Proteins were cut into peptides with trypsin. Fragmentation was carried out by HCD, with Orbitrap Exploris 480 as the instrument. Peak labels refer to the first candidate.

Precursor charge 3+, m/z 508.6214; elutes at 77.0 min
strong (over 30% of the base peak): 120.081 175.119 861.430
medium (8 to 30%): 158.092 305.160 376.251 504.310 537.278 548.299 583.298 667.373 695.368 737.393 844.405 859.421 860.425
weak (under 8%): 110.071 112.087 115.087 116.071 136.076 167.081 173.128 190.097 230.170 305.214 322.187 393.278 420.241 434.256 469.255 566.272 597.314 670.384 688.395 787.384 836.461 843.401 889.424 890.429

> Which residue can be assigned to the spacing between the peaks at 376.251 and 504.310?
Subtraction gives 128.059, which matches the residue mass of glutamine (Q) (128.059).

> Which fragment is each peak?
immonium R-NH3 112.087; immonium Y 136.076; y1-NH3 158.092; y1 175.119; cleaved tag 305.214; b1 376.251; b2 504.310; y5 537.278; b4-H2O 670.384; b4 688.395; y7 737.393; y8 836.461

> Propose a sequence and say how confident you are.
(tmtpro)-AQPSVSLGAAYR [0.99]

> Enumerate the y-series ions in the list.
y1, y5, y7 and y8.

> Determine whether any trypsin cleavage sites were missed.
None present.